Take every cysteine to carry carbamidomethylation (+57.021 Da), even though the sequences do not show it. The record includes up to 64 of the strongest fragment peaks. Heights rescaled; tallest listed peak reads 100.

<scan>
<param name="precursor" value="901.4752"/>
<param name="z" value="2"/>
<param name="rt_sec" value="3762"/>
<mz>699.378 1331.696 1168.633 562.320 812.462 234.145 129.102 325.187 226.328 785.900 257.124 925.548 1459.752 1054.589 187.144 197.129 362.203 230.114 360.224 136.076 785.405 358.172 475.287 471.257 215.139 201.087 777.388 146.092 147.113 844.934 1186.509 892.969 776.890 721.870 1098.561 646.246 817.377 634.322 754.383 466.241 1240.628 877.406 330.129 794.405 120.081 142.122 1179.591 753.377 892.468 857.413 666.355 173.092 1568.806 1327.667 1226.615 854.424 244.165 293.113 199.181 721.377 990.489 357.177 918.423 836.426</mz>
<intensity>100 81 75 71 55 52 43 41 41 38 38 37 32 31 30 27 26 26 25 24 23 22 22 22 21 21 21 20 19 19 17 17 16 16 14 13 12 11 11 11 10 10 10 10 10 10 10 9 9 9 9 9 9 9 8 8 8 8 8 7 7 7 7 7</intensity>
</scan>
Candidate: LTQQYNELLHSLQSK (99%)
PTMs: none | Molecular formula: C79H128N22O26 | Monoisotopic mass: 1800.9370 Da | Precursor error: -0.6 ppm | Matched intensity: 78% | Cleavages seen: 14 of 14 | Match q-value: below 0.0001 | Neutral mass: 1800.936 Da | Order not shown by the fragments: none
What each peak is: 129.102 [y1-H2O] | 136.076 [imm Y] | 147.113 [y1] | 187.144 [a2] | 197.129 [b2-H2O] | 215.139 [b2] | 230.114 [internal-TQ] | 234.145 [y2] | 257.124 [internal-QQ] | 325.187 [b3-H2O] | 357.177 [internal-NEL] | 358.172 [internal-TQQ] | 362.203 [y3] | 466.241 [internal-HSLQ] | 471.257 [b4] | 475.287 [y4] | 562.320 [y5] | 634.322 [b5] | 666.355 [y11++] | 699.378 [y6] | 721.377 [y12-H2O++] | 721.870 [y12-NH3++] | 785.405 [y13-H2O++] | 785.900 [y13-NH3++] | 794.405 [y13++] | 812.462 [y7] | 836.426 [y14-NH3++] | 844.934 [y14++] | 877.406 [b7] | 892.468 [parent-H2O++] | 892.969 [parent-NH3++] | 925.548 [y8] | 990.489 [b8] | 1054.589 [y9] | 1168.633 [y10] | 1240.628 [b10] | 1327.667 [b11] | 1331.696 [y11] | 1459.752 [y12] | 1568.806 [b13]

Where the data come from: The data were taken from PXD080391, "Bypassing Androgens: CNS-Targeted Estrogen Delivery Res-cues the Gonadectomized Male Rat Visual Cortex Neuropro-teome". Species sampled: Rattus norvegicus. Recorded for this sample: strain: Brown Norway; material: visual cortex; treatment: orchiectomy. The proteins were cleaved with trypsin. Spectra from Orbitrap Exploris 480.